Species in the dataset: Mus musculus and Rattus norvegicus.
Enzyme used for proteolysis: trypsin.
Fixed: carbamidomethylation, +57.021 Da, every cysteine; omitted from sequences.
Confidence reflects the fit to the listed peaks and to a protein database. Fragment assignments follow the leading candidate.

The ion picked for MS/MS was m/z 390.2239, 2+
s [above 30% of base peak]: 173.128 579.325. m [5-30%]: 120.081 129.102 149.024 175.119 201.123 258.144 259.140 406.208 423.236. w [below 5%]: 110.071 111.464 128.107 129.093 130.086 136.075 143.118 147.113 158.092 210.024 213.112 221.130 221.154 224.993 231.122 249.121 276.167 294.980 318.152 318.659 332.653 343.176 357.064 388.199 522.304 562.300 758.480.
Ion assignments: y_1 175.119, y_2 276.167, y_3 423.236, y_4 522.304, y_5 579.325, b_2 201.123, b_3 258.144, y_1-NH3 158.092, y_2-NH3 259.140, y_3-NH3 406.208, y_5-NH3 562.300, a_2 173.128, int(FT-CO) 221.130, int(FT) 249.121, imm F 120.081
Hits: {"SLGVFTR": 0.98}
Calculated mass: 778.4337 Da | Precursor error: -0.6 ppm | Intensity explained: 78% | Cleavages seen: 5 of 6